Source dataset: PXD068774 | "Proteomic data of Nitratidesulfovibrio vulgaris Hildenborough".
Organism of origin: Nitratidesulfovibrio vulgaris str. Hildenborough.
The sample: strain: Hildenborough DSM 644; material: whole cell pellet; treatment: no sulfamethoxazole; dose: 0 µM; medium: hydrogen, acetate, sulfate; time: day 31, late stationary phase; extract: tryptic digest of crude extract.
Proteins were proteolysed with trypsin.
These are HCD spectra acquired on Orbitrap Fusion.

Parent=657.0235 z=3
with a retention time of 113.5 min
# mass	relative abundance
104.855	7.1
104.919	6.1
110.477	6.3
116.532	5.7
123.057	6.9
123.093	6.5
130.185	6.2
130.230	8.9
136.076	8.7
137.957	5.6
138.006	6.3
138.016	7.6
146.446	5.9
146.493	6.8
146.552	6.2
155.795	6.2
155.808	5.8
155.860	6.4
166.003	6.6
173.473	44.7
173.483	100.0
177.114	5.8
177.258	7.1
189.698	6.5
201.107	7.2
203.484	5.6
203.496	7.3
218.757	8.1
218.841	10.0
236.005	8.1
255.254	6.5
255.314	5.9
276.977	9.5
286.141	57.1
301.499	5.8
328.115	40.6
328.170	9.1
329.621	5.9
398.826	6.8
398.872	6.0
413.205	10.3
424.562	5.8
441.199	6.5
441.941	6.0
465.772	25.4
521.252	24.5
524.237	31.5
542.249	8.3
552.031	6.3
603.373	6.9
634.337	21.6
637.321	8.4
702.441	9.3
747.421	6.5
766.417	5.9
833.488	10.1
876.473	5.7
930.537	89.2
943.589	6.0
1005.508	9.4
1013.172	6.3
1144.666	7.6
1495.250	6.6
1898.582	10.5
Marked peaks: 286.141 = b3, 328.115 = internal-PDD, 328.170 = internal-PMV, 441.199 = internal-PDDI, 465.772 = y8++, 542.249 = internal-PDDIT, 603.373 = y5, 702.441 = y6, 833.488 = y7, 930.537 = y8, 1144.666 = y10
Hits: {"GDLVPDDITIPMVLETLK": 0.90}
Modifications: none
Monoisotopic mass: 1968.0489 Da
Precursor mass error: -0.1 ppm
Explained intensity: 33%
Bonds covered: 6 of 17
Protein match: Adenylate kinase (adk, Q72AR0)
Location: 56-73
Organism: Nitratidesulfovibrio vulgaris
Measured neutral mass: 1968.049 Da